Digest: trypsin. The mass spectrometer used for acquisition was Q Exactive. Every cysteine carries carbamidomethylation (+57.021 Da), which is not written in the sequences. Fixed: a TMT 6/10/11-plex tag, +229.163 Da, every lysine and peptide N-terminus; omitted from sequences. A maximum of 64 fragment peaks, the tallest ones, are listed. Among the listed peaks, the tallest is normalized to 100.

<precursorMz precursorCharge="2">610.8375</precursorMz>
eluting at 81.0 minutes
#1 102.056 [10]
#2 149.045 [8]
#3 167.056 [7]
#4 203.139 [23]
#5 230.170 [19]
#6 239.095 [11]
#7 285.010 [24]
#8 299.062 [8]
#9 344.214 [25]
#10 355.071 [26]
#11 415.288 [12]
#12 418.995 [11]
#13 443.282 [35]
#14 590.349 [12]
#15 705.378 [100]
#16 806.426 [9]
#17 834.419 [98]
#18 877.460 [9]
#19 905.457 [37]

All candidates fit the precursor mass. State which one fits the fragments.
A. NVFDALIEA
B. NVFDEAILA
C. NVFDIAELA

The answer is NVFDEAILA, option B. b and y ions matched in the spectrum: 5 for A, 8 for B and 6 for C.

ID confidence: firm, 99%
Labelled peaks:
705.38  b4+
834.42  b5+
905.46  b6+
443.28  b2+
344.21  b1+
203.14  y2+
230.17  whole tag
415.29  a2+
590.35  b3+
102.06  imm E
806.43  a5+
877.46  y8+